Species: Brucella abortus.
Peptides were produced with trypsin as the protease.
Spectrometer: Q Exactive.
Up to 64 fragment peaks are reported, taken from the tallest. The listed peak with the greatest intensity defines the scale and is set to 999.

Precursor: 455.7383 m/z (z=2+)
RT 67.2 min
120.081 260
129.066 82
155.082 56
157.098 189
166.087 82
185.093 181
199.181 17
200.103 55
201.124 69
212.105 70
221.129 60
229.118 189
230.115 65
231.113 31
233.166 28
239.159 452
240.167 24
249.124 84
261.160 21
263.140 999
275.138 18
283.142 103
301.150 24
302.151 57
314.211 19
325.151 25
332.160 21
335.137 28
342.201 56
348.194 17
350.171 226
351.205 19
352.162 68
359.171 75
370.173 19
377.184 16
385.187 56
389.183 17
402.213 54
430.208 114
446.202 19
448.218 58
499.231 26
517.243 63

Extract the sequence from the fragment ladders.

The precursor appears at m/z 455.7383 with charge 2+; its neutral mass is 909.462 Da.

y series read C-terminus first; origin at water plus a proton (19.018):
y1 166.087: +147.069 = F
y2 263.140: +97.053 = P
y3 350.171: +87.031 = S
From the last y ion to the intact peptide (MH+): 560.30 = a gap, left open

Starting from a proton (1.007), the b series reads from the N-terminus:
b 129.066: +128.059 = possibly Q, or A + G (order not shown)
b 200.103: +71.037 = A
b 301.150: +101.047 = T
b 448.218: +147.068 = F

From b 448.218, y 350.171 and the neutral mass: 113.09 = L/I

Combined: <128.059>ATFLSPF. These steps give only the mass of each gap. L is written for L/I.

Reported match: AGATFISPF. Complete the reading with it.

Gap 128.059 -> AG (128.059)
The whole peptide comes to 909.460 Da, against 909.462 measured.

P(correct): 99%
Ion assignments:
- 120.08: imm. F
- 129.07: b2
- 157.10: internal-SP-CO
- 166.09: y1
- 185.09: internal-SP
- 200.10: b3
- 201.12: internal-IS
- 212.11: internal-GAT-H2O
- 221.13: internal-TF-CO
- 230.12: internal-GAT
- 231.11: internal-TF-H2O
- 233.17: internal-FI-CO
- 249.12: internal-TF
- 261.16: internal-FI
- 263.14: y2
- 283.14: b4-H2O
- 301.15: b4
- 332.16: y3-H2O
- 348.19: internal-FIS
- 350.17: y3
- 377.18: internal-GATF
- 430.21: b5-H2O
- 448.22: b5